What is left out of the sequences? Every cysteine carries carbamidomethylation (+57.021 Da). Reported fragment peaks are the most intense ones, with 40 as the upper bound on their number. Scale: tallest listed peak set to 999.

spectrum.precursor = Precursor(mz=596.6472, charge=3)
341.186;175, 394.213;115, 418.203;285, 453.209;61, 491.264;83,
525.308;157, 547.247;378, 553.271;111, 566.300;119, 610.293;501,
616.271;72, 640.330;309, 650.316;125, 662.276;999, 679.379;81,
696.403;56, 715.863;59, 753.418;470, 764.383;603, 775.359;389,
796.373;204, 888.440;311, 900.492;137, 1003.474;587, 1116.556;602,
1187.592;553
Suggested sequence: FLPDKAIDLIDEAGS[+27.9949]R (85%)
Modified residues: formylation on S15
Formula: C79H126N20O27
Explained intensity: 71%
Backbone bonds with an ion: 10 of 15
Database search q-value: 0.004
Neutral mass: 1786.920 Da
Annotated peaks: 418.203 -> y4 | 525.308 -> internal PDKAI | 547.247 -> y5 | 640.330 -> internal PDKAID | 662.276 -> y6 | 715.863 -> y13^2 | 764.383 -> y14^2 | 775.359 -> y7 | 888.440 -> y8 | 900.492 -> b8 | 1003.474 -> y9 | 1116.556 -> y10 | 1187.592 -> y11

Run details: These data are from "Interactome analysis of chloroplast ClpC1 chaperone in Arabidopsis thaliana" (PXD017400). The sample comes from Arabidopsis thaliana. Recorded for this sample: material: rosette leaf, StrepTactin affinity eluate. Protein cleavage by trypsin. Spectrometer: Q Exactive.